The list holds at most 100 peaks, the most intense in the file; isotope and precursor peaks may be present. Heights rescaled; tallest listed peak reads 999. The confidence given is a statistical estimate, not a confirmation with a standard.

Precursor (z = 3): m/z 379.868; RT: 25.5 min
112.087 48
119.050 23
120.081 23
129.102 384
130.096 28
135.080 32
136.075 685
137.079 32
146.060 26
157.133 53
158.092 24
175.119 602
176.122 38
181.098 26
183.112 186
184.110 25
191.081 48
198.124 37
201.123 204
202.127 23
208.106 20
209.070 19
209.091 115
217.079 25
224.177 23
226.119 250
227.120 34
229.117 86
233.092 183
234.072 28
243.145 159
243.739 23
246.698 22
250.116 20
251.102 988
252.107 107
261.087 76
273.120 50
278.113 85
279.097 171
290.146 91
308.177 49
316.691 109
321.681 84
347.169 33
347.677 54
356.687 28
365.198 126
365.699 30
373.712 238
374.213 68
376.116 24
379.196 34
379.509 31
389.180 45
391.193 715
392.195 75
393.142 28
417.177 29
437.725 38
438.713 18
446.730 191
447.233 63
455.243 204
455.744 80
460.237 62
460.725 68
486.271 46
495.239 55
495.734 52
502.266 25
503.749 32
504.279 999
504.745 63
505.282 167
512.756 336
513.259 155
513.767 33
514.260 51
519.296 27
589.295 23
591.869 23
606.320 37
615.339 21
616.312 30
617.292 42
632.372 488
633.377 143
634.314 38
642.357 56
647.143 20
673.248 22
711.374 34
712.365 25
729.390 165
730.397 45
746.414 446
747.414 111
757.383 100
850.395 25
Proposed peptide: LN(deam)YNKLTDR, probability 99%
Modified residues: deamidation on N2 | Molecular formula: C49H80N14O17 | Monoisotopic mass: 1136.5826 Da | Intensity explained: 75% | Bonds covered: 8 of 8 | Stretches of unproven order: none
Annotated peaks:
- imm(R-NH3), 112.087
- imm(Y), 136.075
- imm(Y) 13C, 137.079
- y(1)-NH3, 158.092
- y(1), 175.119
- y(1) 13C, 176.122
- a(2), 201.123
- a(2) 13C, 202.127
- b(2), 229.117
- internal NK, 243.145
- internal YN-CO, 250.116
- internal N(deam)Y-CO, 251.102
- internal N(deam)Y-CO 13C, 252.107
- y(2)-NH3, 273.120
- internal YN, 278.113
- internal N(deam)Y, 279.097
- y(2), 290.146
- y(5)-NH3++, 308.177
- y(5)++, 316.691
- b(6)-H2O++, 365.198
- b(6)-H2O++ 13C, 365.699
- y(6)++, 373.712
- y(6)++ 13C, 374.213
- y(3), 391.193
- y(3) 13C, 392.195
- internal N(deam)YN, 393.142
- y(7)-NH3++, 446.730
- y(7)-NH3++ 13C, 447.233
- y(7)++, 455.243
- y(7)++ 13C, 455.744
- y(4)-H2O, 486.271
- y(8)-H2O++, 503.749
- y(4), 504.279
- y(4) 13C, 505.282
- y(8)++, 512.756
- y(8)++ 13C, 513.259
- internal YNKL, 519.296
- a(5), 606.320
- b(5)-H2O, 616.312
- b(5)-NH3, 617.292
- y(5), 632.372
- y(5) 13C, 633.377
- b(5), 634.314
- b(6)-H2O, 729.390
- b(6)-H2O 13C, 730.397
- y(6), 746.414
- y(6) 13C, 747.414

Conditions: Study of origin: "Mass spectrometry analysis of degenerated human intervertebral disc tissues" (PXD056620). Organism: Homo sapiens. Sample conditions: material: intervertebral disc; clinical group: degenerative disc disease. enzyme=trypsin. Fragment spectra were generated by HCD and measured on Q Exactive HF.